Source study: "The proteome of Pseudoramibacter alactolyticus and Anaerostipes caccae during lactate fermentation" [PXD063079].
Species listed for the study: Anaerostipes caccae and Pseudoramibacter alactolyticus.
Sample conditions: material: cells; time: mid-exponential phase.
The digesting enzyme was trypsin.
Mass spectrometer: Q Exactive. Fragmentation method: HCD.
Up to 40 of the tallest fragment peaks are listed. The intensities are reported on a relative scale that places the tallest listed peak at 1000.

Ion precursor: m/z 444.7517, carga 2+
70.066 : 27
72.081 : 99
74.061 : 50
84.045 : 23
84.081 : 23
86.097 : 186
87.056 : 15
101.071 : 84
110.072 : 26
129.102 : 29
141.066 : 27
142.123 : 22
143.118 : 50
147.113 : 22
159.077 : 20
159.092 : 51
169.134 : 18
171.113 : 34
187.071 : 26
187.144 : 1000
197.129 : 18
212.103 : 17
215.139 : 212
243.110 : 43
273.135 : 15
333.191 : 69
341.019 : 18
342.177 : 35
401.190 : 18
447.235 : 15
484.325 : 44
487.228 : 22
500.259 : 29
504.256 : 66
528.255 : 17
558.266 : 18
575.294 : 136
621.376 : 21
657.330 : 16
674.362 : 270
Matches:
1. TIVAGNWK | confident, 99%
Elemental formula: C41H65N11O11 | Monoisotopic mass: 887.4865 Da | Precursor error: +2.6 ppm | Share of listed intensity explained: 85% | Bonds covered: 6 of 7 | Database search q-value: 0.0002 | Protein: Triosephosphate isomerase (tpiA, B0MGD1) | Measured neutral mass: 887.489 Da | Order not fixed by the main ion series: T1-I2
Peak identities: V immonium at 72.081; a1 at 74.061; K-NH3 immonium at 84.081; L/I immonium at 86.097; N immonium at 87.056; y1-H2O at 129.102; int. VA-CO at 143.118; y1 at 147.113; W immonium at 159.092; int. VA at 171.113; a2 at 187.144; b2-H2O at 197.129; b2 at 215.139; int. AGN at 243.110; y2 at 333.191; int. VAGN at 342.177; y3 at 447.235; y4-NH3 at 487.228; y4 at 504.256; y5-NH3 at 558.266; y5 at 575.294; y6-NH3 at 657.330; y6 at 674.362